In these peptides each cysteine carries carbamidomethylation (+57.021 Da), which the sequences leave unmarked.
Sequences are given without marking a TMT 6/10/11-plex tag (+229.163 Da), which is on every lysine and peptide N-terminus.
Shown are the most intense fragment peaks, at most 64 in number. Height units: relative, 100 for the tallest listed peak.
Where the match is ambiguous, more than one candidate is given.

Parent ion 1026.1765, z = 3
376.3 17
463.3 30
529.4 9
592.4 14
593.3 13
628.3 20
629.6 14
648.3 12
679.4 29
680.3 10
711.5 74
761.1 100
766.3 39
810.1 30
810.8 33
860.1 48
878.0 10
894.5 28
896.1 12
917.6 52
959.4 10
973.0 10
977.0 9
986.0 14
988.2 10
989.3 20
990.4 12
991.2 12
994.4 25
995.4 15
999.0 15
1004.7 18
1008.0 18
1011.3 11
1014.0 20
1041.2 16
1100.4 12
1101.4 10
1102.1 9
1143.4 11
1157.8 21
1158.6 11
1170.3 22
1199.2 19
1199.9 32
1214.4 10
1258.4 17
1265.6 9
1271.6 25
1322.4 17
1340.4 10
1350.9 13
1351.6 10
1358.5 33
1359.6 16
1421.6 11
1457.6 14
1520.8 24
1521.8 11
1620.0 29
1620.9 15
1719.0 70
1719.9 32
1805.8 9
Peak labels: y1 +K (376.3); y2 +S (463.3); y3 +E (592.4); y4 +S (679.4); y5 +S (766.3); y6 +Q (894.5); y9 +TEM(ox) (1271.6); y10 +S (1358.5); y11 +V (1457.6); b3 +VTV (529.4); b4 +V (628.3); b6 +CE (917.6); b8 +PE (1143.4); b10 +DY (1421.6); b10 2+ (711.5); b11 +V (1520.8); b11 2+ (761.1); b12 +V (1620.0); b12 2+ (810.8); b13 +V (1719.0); b13 2+ (860.1); b14 +S (1805.8); b19 2+ (1199.9); y20-H2O 2+ (1265.6); y4 M+1 (680.3); y10 M+1 (1359.6); b11 M+1 (1521.8); b12 M+1 (1620.9); b13 M+1 (1719.9)
Possible sequences: {"VTVVCEPEDYVVVSTEM(ox)QSSESK": "almost certain"}
Modifications: oxidation on M17
Molecular formula: C125[13C]8H216N28[15N]2O48S2
Calculated monoisotopic mass: 3075.5034 Da
Mass error: +1.4 ppm
Share of listed intensity explained: 63%
Backbone bonds with an ion: 15 of 22
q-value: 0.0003
From protein: Bifunctional purine biosynthesis protein ATIC (ATIC, P31939)
Position in protein: 142-164
Neutral mass: 3075.508 Da
Order not shown by the fragments: V1-V3, C5-E6, P7-E8, D9-Y10, T15-M17

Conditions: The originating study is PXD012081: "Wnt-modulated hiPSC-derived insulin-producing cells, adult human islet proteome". In terms of species, the sample is from Homo sapiens. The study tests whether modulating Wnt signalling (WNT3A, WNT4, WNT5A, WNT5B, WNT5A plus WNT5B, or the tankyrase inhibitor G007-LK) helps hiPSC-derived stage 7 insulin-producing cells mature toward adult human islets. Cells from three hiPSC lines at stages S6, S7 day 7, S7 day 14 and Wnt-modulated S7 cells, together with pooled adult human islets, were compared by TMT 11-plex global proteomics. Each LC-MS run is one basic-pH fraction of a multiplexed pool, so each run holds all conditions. Sample details: run type: fraction series; material: hiPSC-derived pancreatic endocrine cells and adult pancreatic islets (mixed in TMT pool); extract: basic pH reversed-phase peptide fraction. The protease used was trypsin. The fragmentation method was CID, and the measurements were made on Orbitrap Fusion. Fragment m/z values are accurate only to about 0.5.